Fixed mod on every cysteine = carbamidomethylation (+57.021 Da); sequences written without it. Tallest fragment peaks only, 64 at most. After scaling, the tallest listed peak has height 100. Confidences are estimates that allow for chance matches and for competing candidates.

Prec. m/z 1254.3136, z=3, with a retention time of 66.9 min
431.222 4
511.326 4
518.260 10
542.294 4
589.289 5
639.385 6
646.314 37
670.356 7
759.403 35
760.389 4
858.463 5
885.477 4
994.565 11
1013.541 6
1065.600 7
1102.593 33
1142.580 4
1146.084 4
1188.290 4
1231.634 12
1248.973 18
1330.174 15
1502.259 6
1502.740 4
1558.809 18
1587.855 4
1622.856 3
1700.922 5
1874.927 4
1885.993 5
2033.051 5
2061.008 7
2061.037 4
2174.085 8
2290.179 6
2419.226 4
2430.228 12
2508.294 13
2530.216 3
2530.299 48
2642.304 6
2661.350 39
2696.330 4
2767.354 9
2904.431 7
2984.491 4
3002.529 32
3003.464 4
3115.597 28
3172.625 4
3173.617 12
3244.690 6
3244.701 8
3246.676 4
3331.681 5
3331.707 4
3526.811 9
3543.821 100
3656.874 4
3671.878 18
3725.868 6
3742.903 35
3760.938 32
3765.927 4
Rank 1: VLNALQQNIANYEQQFGEIKEVEPFVLGASNVQA (prob. 99%)
Modifications: none
Chemical formula: C168H262N44O54
Precursor error: +2.2 ppm
Matched intensity: 68%
Backbone bonds with an ion: 19 of 33
Organism: Chryseobacterium nematophagum
Residues the ladder does not order: V1-L5, Q7-I9, N11-Y12, Q14-F16, G17-E18, K20-V22, P24-F25, N31-V32
Fragment matches: 431.222 y4; 511.326 b5; 518.260 y5; 589.289 y6; 639.385 b6; 646.314 y7; 759.403 y8; 858.463 y9; 994.565 b9; 1065.600 b10; 1102.593 y11; 1142.580 b20-18^2; 1231.634 y12; 1330.174 b23^2; 1587.855 y15; 1700.922 y16; 1874.927 b16; 2061.008 b18; 2174.085 b19; 2290.179 y21; 2419.226 y22; 2530.299 b22; 2642.304 b23-17; 2696.330 y24; 2767.354 y25; 2984.491 b26-18; 3002.529 b26; 3115.597 b27; 3172.625 b28; 3173.617 b28+i; 3526.811 b32-17; 3543.821 b32; 3671.878 b33; 3760.938 parent

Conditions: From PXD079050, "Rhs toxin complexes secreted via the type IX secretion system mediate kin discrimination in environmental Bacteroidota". The specimen is from Chryseobacterium nematophagum. The sample: material: culture supernatant (secreted proteins); time: overnight culture; extract: TCA precipitation. Proteolytic enzyme: trypsin. The mass spectrometer was timsTOF HT.